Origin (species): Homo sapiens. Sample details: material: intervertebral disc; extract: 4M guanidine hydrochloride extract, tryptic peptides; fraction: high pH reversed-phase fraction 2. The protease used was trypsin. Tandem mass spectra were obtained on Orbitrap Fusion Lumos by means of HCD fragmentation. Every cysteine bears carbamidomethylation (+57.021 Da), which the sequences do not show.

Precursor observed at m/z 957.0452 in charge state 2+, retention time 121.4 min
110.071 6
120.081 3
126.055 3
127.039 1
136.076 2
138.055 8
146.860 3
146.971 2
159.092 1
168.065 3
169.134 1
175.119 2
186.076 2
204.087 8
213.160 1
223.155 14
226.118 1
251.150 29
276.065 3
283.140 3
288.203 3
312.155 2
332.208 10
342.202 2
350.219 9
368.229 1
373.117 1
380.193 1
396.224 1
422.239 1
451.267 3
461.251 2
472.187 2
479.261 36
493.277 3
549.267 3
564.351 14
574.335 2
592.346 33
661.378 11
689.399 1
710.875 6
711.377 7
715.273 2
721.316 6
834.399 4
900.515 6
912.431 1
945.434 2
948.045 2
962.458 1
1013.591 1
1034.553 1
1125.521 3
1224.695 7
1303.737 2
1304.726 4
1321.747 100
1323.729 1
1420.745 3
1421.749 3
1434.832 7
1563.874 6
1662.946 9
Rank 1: HLVEIPPNLPSSLVELR - 0.99
Precursor error: -1.2 ppm | Matched intensity: 76% | Bonds covered: 8 of 16 | Source protein: Biglycan (BGN, P21810) | Position in protein: 149-165 | Organism: Homo sapiens | Specificity: one end was not made by the enzyme | Residues the ladder does not order: H1-L2, P7-L9, P10-E15
Interpreted peaks: 110.071 [immonium H] | 175.119 [y1] | 213.160 [LV internal] | 223.155 [a2] | 251.150 [b2] | 288.203 [y2] | 332.208 [b3-H2O] | 342.202 [LVE internal] | 350.219 [b3] | 422.239 [IPPN internal] | 451.267 [a4] | 461.251 [b4-H2O] | 479.261 [b4] | 564.351 [a5] | 574.335 [b5-H2O] | 592.346 [b5] | 661.378 [y12^2] | 689.399 [b6] | 900.515 [y8] | 948.045 [precursor-H2O^2] | 1224.695 [y11] | 1303.737 [y12-H2O] | 1304.726 [y12-NH3] | 1321.747 [y12] | 1434.832 [y13] | 1563.874 [y14] | 1662.946 [y15]